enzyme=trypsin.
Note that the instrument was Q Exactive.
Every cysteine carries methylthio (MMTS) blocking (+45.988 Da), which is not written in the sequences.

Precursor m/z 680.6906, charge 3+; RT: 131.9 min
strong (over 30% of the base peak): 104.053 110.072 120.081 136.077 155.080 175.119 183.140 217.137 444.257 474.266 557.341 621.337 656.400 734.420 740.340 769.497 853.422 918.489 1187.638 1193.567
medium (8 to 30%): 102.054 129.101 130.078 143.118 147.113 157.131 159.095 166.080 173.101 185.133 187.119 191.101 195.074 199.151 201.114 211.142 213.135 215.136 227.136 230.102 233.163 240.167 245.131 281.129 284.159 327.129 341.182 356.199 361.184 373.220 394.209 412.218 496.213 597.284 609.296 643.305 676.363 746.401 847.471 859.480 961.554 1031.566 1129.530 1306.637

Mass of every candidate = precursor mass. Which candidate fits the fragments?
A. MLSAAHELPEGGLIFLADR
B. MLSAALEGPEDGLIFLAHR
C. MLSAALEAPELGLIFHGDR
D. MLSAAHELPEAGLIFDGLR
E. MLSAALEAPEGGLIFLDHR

Answer A: MLSAAHELPEGGLIFLADR.

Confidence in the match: 0.99
Assignments:
175.119	y1
361.184	y3
474.266	y4
621.337	y5
734.420	y6
961.554	y9
1187.638	y11
245.131	b2
740.340	b7
853.422	b8
1193.567	b12
597.284	b12(2+)
1306.637	b13
444.257	y8-NH3(2+)
217.137	a2
102.054	imm(E)
104.053	imm(M)
110.072	imm(H)
120.081	imm(F)